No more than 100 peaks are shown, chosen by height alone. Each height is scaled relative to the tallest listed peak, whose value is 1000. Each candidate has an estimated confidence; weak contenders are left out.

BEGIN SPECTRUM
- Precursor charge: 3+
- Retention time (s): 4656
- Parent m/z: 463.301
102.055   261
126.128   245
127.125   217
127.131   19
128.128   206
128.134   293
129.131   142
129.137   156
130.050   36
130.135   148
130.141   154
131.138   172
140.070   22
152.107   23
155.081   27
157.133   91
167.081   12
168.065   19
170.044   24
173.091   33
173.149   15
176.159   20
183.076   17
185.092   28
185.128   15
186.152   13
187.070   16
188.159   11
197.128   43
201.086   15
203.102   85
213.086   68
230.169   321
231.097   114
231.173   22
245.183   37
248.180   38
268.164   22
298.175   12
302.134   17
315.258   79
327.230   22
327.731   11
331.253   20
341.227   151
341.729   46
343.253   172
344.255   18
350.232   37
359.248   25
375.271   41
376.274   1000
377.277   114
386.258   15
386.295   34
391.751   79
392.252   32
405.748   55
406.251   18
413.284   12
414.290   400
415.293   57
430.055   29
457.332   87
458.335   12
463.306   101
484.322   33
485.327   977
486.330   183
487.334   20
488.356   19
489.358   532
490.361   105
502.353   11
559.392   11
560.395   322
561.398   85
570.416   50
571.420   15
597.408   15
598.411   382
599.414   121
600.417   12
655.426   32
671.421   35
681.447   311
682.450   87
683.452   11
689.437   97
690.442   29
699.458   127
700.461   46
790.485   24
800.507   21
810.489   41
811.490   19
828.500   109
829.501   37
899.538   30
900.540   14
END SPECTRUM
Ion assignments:
mz,ion
376.274,y1+
489.358,y2+
245.183,y2++
560.395,y3+
689.437,y4+
790.485,y5+
343.253,b1+
414.290,b2+
485.327,b3+
598.411,b4+
699.458,b5+
828.500,b6+
899.538,b7+
359.248,y1-NH3+
671.421,y4-H2O+
681.447,b5-H2O+
810.489,b6-H2O+
315.258,a1+
386.295,a2+
457.332,a3+
570.416,a4+
800.507,a6+
157.133,internal-AL-CO
173.091,internal-EA-CO
183.076,internal-EA-H2O
185.128,internal-AL
201.086,internal-EA
203.102,internal-TE-CO
213.086,internal-TE-H2O
231.097,internal-TE
302.134,internal-TEA
102.055,imm. E
230.169,cleaved tag
126.128,tag reporter
127.125,tag reporter
127.131,tag reporter
128.128,tag reporter
128.134,tag reporter
129.131,tag reporter
129.137,tag reporter
130.135,tag reporter
130.141,tag reporter
131.138,tag reporter
231.173,cleaved tag 13C
344.255,b1+ 13C
377.277,y1+ 13C
415.293,b2+ 13C
458.335,a3+ 13C
486.330,b3+ 13C
487.334,b3+ 13C2
490.361,y2+ 13C
561.398,y3+ 13C
571.420,a4+ 13C
599.414,b4+ 13C
600.417,b4+ 13C2
682.450,b5-H2O+ 13C
683.452,b5-H2O+ 13C2
690.442,y4+ 13C
700.461,b5+ 13C
811.490,b6-H2O+ 13C
829.501,b6+ 13C
900.540,b7+ 13C
First choice: [+229.1629]-LAALTEALK[+229.1629], 99%
Molecular formula: C58[13C]8H116N12[15N]2O17
Intensity explained: 88%
Backbone bonds with an ion: 8 of 8
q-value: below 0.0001
Precursor neutral mass: 1386.881 Da
Residues the ladder does not order: none

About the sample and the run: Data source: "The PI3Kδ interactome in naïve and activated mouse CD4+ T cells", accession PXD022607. This one is from Mus musculus. Sample conditions: material: CD4+ T cell blasts; extract: streptavidin affinity purification; mixed: p110δ-AviTag vs control pull-down, unstimulated vs TCR-stimulated. Digested with trypsin. Fragmentation: HCD; instrument: Q Exactive Plus.